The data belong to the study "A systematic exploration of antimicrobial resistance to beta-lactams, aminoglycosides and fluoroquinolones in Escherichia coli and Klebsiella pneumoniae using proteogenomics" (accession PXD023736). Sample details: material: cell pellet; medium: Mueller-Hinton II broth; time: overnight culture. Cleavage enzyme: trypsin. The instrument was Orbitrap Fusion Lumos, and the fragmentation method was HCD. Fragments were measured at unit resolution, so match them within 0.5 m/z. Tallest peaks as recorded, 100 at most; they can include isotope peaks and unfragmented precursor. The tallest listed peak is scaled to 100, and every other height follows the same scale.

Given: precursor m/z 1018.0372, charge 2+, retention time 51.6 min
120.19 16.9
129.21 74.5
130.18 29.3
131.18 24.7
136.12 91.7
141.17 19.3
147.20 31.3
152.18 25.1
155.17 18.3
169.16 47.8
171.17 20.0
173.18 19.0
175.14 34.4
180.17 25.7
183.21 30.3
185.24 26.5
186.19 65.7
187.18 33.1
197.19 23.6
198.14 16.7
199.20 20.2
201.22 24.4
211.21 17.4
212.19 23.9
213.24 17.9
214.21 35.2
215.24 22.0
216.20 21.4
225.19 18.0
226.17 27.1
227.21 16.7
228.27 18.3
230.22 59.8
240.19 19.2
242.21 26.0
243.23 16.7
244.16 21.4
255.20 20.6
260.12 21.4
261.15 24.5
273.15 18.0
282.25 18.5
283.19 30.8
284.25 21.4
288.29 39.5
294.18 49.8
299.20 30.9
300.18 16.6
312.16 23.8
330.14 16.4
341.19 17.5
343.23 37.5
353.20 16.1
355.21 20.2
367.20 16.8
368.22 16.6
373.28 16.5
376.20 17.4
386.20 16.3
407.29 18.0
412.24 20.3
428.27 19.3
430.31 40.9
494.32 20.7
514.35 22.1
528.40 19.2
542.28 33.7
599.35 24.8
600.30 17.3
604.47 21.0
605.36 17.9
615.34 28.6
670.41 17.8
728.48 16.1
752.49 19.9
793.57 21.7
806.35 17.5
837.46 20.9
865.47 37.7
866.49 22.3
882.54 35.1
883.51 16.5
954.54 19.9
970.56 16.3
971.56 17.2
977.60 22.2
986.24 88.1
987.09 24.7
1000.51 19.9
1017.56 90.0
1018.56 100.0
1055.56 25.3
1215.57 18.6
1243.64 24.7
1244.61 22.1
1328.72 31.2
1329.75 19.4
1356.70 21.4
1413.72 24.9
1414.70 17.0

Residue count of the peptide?
Number of residues: 18.

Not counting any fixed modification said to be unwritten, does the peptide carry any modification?
Yes. Mods: oxidation to kynurenine on W9 and oxidation on M17.

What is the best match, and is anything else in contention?
NVGDRPLLW[Trp->Kynurenin]STLGQSLM[Oxidation]K, probability 90%

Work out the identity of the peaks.
y1-H2O 129.21
a2 186.19
y2 294.18
b8 865.47
b2 214.21
b5 542.28
y1 147.20
b9 1055.56
b13 1413.72
b11 1243.64
b2-NH3 197.19
b8 13C 866.49
a5 514.35
b11 13C 1244.61
b12 1356.70
a8 837.46
y4 494.32
b7 752.49
y3 407.29
b13 13C 1414.70
b4 386.20

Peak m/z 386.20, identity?
m/z 386.20 = b4; the first 4 residues (NVGD), charge 1+.

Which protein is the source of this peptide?
Protein HemY (hemY, P0ACB9), residues 323 to 340.

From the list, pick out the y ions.
y1, y2, y3 and y4.